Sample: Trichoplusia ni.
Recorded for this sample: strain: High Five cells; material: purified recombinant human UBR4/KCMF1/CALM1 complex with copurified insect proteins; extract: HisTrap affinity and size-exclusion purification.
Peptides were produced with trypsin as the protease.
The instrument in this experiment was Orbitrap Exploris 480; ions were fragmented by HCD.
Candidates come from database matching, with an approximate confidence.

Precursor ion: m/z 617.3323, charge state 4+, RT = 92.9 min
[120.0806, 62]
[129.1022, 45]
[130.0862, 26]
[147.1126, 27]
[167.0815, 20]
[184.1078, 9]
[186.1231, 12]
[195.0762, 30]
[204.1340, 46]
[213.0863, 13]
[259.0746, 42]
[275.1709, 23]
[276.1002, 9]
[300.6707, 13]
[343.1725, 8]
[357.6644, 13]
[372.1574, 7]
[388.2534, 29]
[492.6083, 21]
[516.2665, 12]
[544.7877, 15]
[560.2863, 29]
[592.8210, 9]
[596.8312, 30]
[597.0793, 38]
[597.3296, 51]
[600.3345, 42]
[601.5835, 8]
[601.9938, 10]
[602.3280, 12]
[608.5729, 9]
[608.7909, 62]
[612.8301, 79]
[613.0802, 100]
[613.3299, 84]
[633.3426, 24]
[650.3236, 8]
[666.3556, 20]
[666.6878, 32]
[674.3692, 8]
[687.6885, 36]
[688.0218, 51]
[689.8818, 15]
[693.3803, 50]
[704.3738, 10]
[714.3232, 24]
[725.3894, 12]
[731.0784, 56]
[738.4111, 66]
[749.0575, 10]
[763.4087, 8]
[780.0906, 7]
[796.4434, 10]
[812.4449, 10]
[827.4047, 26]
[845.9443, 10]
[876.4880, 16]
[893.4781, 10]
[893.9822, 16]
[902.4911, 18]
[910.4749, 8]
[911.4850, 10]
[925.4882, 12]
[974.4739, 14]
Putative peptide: QM(+15.99)LGERLFPLIQRMHPDLAGK
ID confidence: confident
Other possibilities: n/a
Elemental formula: C109H180N32O29S2
Calculated monoisotopic mass: 2465.3035 Da
Mass error: -1.4 ppm
Protein match: Polyadenylate-binding protein (LOC113496349, A0A7E5VT50)
Protein's organism: Trichoplusia ni
Peak annotations: {"120.0806": "Imm-F", "129.1022": "y1-H2O", "130.0862": "y1-NH3", "147.1126": "y1", "186.1231": "y2-H2O", "204.1340": "y2", "213.0863": "internal PD", "259.0746": "b2-NH3", "275.1709": "y3", "276.1002": "b2", "300.6707": "y6++", "343.1725": "internal GER", "357.6644": "b6-NH3++", "372.1574": "b3-NH3", "388.2534": "y4", "492.6083": "y13+++", "600.3345": "y6", "612.8301": "parent-H2O++++", "613.0802": "parent-NH3++++", "613.3299": "parent-NH3++++ isotope", "633.3426": "y11++", "674.3692": "y17+++", "689.8818": "y12++", "693.3803": "y18+++", "714.3232": "b6-NH3", "731.0784": "y19+++", "738.4111": "y13++", "780.0906": "y20+++", "827.4047": "b7-NH3", "925.4882": "b15-NH3++", "974.4739": "b8-NH3"}